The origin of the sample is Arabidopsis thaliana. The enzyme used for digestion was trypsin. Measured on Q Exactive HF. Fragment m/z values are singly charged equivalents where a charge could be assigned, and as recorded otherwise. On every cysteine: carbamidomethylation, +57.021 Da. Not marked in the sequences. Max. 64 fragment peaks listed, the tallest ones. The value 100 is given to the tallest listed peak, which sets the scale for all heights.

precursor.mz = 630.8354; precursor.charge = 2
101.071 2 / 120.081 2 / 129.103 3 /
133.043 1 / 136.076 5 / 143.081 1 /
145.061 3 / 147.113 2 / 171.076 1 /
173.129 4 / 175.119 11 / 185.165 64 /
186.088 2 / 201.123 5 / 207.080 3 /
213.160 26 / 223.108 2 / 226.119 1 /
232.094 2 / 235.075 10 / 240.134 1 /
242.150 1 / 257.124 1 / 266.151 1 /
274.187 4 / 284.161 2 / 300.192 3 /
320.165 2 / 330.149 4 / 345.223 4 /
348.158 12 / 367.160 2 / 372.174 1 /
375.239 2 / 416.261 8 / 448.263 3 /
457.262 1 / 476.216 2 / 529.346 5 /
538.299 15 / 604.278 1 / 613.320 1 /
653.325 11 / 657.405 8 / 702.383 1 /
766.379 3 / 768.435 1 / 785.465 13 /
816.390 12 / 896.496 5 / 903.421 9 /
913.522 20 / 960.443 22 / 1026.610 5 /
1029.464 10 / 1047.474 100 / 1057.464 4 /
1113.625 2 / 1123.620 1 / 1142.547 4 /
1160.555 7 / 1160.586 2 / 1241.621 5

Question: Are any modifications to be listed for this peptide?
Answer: Yes, specifically oxidation on M1.

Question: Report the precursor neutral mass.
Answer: Subtract 1.00728 from the m/z and multiply the result by 2: 1259.656 Da.

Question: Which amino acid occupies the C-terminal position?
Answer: Arginine (R)

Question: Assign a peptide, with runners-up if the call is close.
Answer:
* M(+15.99)SIQQQIAAVR (0.99)

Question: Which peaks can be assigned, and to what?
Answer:
175.119,y1 +R
274.187,y2 +V
345.223,y3 +A
416.261,y4 +A
529.346,y5 +I
657.405,y6 +Q
785.465,y7 +Q
913.522,y8 +Q
457.262,y8²⁺
1026.610,y9 +I
1113.625,y10 +S
235.075,b2 +M(+15.99)S
348.158,b3 +I
476.216,b4 +Q
604.278,b5 +Q
768.435,y7-NH3
896.496,y8-NH3
171.076,b2-CH4SO
284.161,b3-CH4SO
330.149,b3-H2O
207.080,a2
320.165,a3
242.150,internal AAV
101.071,Imm-Q

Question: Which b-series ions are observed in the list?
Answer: b2, b3, b4 and b5.

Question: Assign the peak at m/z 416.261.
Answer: The ion at m/z 416.261 is y4, corresponding to the last 4 residues (AAVR), charge 1+.

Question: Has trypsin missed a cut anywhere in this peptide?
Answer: Missed sites: 0.

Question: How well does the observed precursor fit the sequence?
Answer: By calculation the m/z is 630.8401, which means an error of -7.4 ppm.